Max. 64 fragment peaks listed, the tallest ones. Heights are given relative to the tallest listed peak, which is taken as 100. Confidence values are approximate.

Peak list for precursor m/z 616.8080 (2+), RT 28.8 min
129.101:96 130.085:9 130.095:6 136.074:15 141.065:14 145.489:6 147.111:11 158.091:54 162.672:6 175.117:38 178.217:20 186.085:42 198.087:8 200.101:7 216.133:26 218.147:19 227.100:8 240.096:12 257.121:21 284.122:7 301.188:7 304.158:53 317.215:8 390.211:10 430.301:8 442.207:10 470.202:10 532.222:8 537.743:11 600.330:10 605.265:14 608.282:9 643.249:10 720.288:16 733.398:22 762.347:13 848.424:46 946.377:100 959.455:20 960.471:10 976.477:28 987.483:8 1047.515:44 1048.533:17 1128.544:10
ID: NAAQDSTDLVAK (confidence 99%)
PTMs: none
Monoisotopic mass: 1231.6044 Da
Error: -2.4 ppm
Bonds covered: 8 of 11
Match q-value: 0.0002
Protein match: T-complex protein 1 subunit alpha (TCP1, P17987)
Position in protein: 455-466
Species: Homo sapiens
Neutral mass: 1231.601 Da
Explained peaks: 129.10 y1-H2O | 130.09 y1-NH3 | 147.11 y1 | 158.09 a2 | 186.09 b2 | 218.15 y2 | 240.10 b3-NH3 | 257.12 b3 | 317.22 y3 | 430.30 y4 | 608.28 prec-NH3^2 | 733.40 y7 | 848.42 y8 | 959.46 y9-NH3 | 976.48 y9 | 1047.52 y10

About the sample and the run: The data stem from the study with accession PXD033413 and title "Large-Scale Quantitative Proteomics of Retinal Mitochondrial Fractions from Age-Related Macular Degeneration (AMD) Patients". The sample under study is from Homo sapiens. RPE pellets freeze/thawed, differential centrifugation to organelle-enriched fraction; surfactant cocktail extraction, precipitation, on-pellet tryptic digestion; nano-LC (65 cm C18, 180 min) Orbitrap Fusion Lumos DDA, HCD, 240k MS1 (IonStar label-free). Enzyme: trypsin. Spectrometer: Orbitrap Fusion Lumos.